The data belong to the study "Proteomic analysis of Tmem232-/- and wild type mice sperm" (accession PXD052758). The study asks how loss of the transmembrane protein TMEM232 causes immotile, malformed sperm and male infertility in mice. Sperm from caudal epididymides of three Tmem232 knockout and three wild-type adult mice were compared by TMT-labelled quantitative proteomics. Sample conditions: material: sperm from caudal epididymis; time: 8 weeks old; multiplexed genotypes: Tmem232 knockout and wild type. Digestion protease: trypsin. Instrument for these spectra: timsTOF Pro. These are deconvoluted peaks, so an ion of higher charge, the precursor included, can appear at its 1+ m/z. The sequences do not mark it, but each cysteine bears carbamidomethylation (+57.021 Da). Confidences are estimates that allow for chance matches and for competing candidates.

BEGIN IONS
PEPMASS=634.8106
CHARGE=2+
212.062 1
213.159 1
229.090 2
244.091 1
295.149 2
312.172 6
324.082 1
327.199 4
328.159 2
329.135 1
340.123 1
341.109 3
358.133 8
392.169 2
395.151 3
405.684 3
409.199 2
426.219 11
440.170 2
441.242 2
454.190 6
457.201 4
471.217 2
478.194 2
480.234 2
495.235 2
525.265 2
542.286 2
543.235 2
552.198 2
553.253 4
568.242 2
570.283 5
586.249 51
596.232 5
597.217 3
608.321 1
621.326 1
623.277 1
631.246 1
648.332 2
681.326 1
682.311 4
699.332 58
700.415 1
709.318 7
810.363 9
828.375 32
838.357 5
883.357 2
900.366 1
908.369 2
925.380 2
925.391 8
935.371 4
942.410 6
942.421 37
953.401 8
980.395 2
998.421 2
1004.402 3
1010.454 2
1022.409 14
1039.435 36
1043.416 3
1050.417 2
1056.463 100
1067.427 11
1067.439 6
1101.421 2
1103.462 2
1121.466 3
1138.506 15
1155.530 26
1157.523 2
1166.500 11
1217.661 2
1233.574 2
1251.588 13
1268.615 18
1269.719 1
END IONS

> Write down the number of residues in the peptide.
10 amino acid residues.

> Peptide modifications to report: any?
No, none.

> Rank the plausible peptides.
  IVNNEICNHR - almost certain

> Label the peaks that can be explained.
{"y8+": 1056.46, "y5+": 699.33, "y4+": 586.25, "y7+": 942.42, "y8-NH3+": 1039.44, "y6+": 828.38, "y9+": 1155.53, "parent+": 1268.62, "y9-NH3+": 1138.51, "y3+": 426.22, "y6-H2O+": 810.36, "int. NNE": 358.13, "y7-NH3+": 925.39, "y2+": 312.17, "b5+": 570.28, "b3+": 327.20, "int. VNNE": 457.20, "y5-NH3+": 682.31, "b5-NH3+": 553.25, "y6-H2O++": 405.68, "int. NNEI": 471.22, "y2-NH3+": 295.15, "y3-NH3+": 409.20, "b4+": 441.24, "int. VNN": 328.16, "y4-H2O+": 568.24, "int. NN": 229.09, "int. NNE-H2O": 340.12, "int. NE": 244.09, "b2+": 213.16}

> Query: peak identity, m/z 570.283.
That's b5+ at m/z 570.283, in other words the first 5 residues (IVNNE), charge 1+.

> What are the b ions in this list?
b2, b3, b4 and b5.

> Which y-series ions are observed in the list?
y2, y3, y4, y5, y6, y7, y8 and y9.

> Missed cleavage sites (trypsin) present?
None were missed.